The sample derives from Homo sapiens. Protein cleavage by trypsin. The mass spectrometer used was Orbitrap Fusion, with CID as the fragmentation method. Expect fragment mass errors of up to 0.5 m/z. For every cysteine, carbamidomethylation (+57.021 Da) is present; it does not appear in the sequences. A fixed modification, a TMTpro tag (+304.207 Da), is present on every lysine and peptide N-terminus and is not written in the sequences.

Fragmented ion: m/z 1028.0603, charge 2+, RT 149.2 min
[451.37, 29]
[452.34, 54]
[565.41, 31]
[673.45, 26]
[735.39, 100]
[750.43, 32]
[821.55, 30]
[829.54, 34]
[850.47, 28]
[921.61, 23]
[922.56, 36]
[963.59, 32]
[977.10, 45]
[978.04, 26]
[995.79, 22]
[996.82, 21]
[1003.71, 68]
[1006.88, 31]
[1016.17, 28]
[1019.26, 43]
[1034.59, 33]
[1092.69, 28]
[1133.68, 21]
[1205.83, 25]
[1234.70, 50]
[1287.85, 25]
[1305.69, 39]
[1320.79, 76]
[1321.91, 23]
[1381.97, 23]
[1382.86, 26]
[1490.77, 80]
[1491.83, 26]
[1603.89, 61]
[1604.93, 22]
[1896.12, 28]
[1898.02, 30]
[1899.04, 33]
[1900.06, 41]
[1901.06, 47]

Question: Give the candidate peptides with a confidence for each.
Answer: FLGQATVALDEVFGAGR
Assignment confidence: confident, 99%
Could also be: n/a

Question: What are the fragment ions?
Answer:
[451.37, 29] [none]
[452.34, 54] [b1]
[565.41, 31] [b2]
[673.45, 26] [none]
[735.39, 100] [y7]
[750.43, 32] [b4]
[821.55, 30] [b5]
[829.54, 34] [none]
[850.47, 28] [y8]
[921.61, 23] [none]
[922.56, 36] [b6]
[963.59, 32] [y9]
[977.10, 45] [none]
[978.04, 26] [none]
[995.79, 22] [none]
[996.82, 21] [none]
[1003.71, 68] [b7-H2O]
[1006.88, 31] [none]
[1016.17, 28] [none]
[1019.26, 43] [precursor-H2O 2+]
[1034.59, 33] [y10]
[1092.69, 28] [b8]
[1133.68, 21] [y11]
[1205.83, 25] [b9]
[1234.70, 50] [y12]
[1287.85, 25] [none]
[1305.69, 39] [y13]
[1320.79, 76] [b10]
[1321.91, 23] [b10 M+1]
[1381.97, 23] [none]
[1382.86, 26] [none]
[1490.77, 80] [y15]
[1491.83, 26] [y15 M+1]
[1603.89, 61] [y16]
[1604.93, 22] [y16 M+1]
[1896.12, 28] [none]
[1898.02, 30] [none]
[1899.04, 33] [none]
[1900.06, 41] [none]
[1901.06, 47] [none]

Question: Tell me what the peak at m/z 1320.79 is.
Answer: Identity of m/z 1320.79: b10 - the first 10 residues (FLGQATVALD), charge 1+.

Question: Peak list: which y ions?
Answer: y7, y8, y9, y10, y11, y12, y13, y15 and y16.

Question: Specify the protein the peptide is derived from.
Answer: Rab11 family-interacting protein 5 (RAB11FIP5, Q9BXF6), residues 123 to 139.